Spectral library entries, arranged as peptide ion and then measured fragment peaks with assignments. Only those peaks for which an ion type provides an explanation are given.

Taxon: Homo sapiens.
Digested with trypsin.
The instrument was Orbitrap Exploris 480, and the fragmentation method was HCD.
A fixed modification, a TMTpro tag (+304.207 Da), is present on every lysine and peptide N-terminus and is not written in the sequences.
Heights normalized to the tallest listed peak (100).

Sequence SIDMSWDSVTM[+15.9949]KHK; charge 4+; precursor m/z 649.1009
[110.071,18] [imm. H]
[159.092,100] [imm. W]
[219.080,2] [int MS]
[246.124,3] [int SW-28]
[274.119,4] [int SW]
[294.693,4] [y2^2+]
[302.114,3] [int WD]
[305.215,29] [intact tag]
[389.146,3] [int SWD]
[392.247,12] [b1]
[451.320,39] [y1]
[505.332,9] [b2]
[510.845,4] [y3^2+]
[552.363,4] [y4-64^2+]
[584.356,23] [y4^2+]
[588.379,14] [y2]
[602.887,10] [y5-64^2+]
[620.358,50] [b3]
[634.887,3] [y5^2+]
[723.403,3] [a4]
[751.397,21] [b4]
[810.436,4] [a5]
[820.420,13] [b5-18]
[838.430,26] [b5]
[1139.536,5] [b7]
[1208.557,2] [b8-18]
Reliability: almost certain

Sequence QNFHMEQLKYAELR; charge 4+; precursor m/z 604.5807
[110.071,100] [imm. H]
[112.087,6] [imm. R-17]
[120.081,64] [imm. F]
[136.076,34] [imm. Y]
[157.109,2] [y1-18]
[158.093,8] [y1-17]
[175.119,41] [y1]
[269.107,3] [int HM]
[271.176,3] [y2-17]
[288.203,20] [y2]
[305.215,27] [intact tag]
[405.278,2] [a1]
[416.226,6] [b4^2+]
[433.273,12] [b1]
[488.281,3] [y4]
[519.320,4] [a2]
[546.266,3] [b6^2+]
[547.316,34] [b2]
[598.867,2] [y7^2+]
[610.295,2] [b7^2+]
[651.348,7] [y5]
[666.388,11] [a3]
[694.385,24] [b3]
[727.422,3] [y9^2+]
[792.942,7] [y10^2+]
[831.441,3] [b4]
[861.470,2] [y11^2+]
Reliability: almost certain

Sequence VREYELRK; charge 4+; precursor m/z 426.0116
[112.087,55] [imm. R-17]
[136.076,49] [imm. Y]
[280.695,12] [b2^2+]
[304.212,7] [y2^2+]
[305.215,100] [intact tag]
[345.217,13] [b3^2+]
[360.756,33] [y3^2+]
[376.288,9] [a1]
[404.283,26] [b1]
[451.320,32] [y1]
[491.269,38] [b5^2+]
[506.810,7] [y5^2+]
[543.357,12] [b2-17]
[571.336,7] [y6^2+]
[590.397,9] [y2-17]
[672.401,10] [b3-17]
Reliability: almost certain